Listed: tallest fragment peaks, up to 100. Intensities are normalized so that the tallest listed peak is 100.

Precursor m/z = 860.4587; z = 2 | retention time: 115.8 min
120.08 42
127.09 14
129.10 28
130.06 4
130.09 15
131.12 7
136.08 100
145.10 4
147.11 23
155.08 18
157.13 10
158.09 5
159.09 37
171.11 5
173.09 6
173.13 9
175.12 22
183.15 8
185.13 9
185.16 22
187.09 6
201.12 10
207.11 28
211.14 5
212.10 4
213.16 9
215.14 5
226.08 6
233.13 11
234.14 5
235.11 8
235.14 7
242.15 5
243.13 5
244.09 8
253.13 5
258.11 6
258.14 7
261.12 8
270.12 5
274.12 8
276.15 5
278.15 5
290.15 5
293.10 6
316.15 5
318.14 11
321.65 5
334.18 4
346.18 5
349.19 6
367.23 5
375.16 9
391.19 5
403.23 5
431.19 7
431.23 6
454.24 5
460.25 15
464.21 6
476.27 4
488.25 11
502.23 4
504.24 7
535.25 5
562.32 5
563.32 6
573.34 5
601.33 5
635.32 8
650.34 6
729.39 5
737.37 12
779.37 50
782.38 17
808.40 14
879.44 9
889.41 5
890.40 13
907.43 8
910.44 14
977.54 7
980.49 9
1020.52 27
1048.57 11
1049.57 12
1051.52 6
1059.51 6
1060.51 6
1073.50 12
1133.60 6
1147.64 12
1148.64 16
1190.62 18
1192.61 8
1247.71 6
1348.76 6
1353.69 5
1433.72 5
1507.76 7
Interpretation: IVGPYGILQPFADAMK, probability 99%
Modifications: none | Elemental formula: C81H126N18O21S | Mass error: -2.2 ppm | Bonds covered: 12 of 15 | Observed mass: 1718.903 Da
Peaks accounted for:
120.08 Imm-F
129.10 y1-H2O
130.09 y1-NH3
136.08 Imm-Y
147.11 y1
185.16 a2
213.16 b2
258.11 internal-ADA
278.15 y2
318.14 internal-GPY
334.18 internal-YGI
349.19 y3
367.23 b4
375.16 internal-GPYG
431.19 internal-PFAD
431.23 internal-PYGI
464.21 y4
502.23 internal-PFADA
535.25 y5
779.37 y7
889.41 y8-H2O
890.40 y8-NH3
907.43 y8
1020.52 y9
1133.60 y10
1190.62 y11
1353.69 y12
1433.72 y13-NH3
1507.76 y14

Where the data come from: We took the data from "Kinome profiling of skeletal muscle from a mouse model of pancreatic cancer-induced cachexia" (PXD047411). The sample material stems from Mus musculus. Sample details: strain: C57BL/6J; material: quadriceps muscle; extract: multiplexed kinase inhibitor bead enrichment. Protease: trypsin. Fragmentation: HCD; instrument: Q Exactive HF.